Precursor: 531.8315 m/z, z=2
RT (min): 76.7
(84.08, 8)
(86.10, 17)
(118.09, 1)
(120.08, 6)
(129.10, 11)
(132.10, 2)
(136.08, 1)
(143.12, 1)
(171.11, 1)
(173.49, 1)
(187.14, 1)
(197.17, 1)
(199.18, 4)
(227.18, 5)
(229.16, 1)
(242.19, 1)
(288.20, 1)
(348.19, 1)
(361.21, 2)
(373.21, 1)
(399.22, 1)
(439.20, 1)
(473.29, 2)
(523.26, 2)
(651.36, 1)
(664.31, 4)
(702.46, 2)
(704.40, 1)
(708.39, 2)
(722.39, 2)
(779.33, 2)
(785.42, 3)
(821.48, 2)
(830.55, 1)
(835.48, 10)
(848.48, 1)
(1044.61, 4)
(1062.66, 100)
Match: KLLSFLKDV
Confidence in the match: almost certain, 99%
Modifications: none
Monoisotopic mass: 1061.6485 Da
Backbone bonds with an ion: 5 of 8
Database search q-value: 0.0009
Organism: Homo sapiens
Order not shown by the fragments: K1-L2, S4-L6
Peak annotations: {"84.08": "immonium K-NH3", "86.10": "immonium L/I", "118.09": "y1", "120.08": "immonium F", "242.19": "b2", "361.21": "y3", "473.29": "b8++", "702.46": "b6", "708.39": "y6", "821.48": "y7", "830.55": "b7", "1062.66": "p"}
Another precursor seems to contribute: ILIAKPIM(ox)F, 2+, precursor 531.33. Ions: b2 227.18, y4 523.26, y5 651.36, y6 722.39, y7 835.48

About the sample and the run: Sample from Homo sapiens. Recorded for this sample: run type: fraction series; strain: SK-N-MC expressing HLA-A*02:01; material: cells; health: Ewing sarcoma; treatment: untreated; extract: HLA class I peptides (bb7.2 immunoprecipitation); fraction: 5. Was there a digestion step? No, the peptides were measured without protease treatment. Instrument for these spectra: Orbitrap Fusion.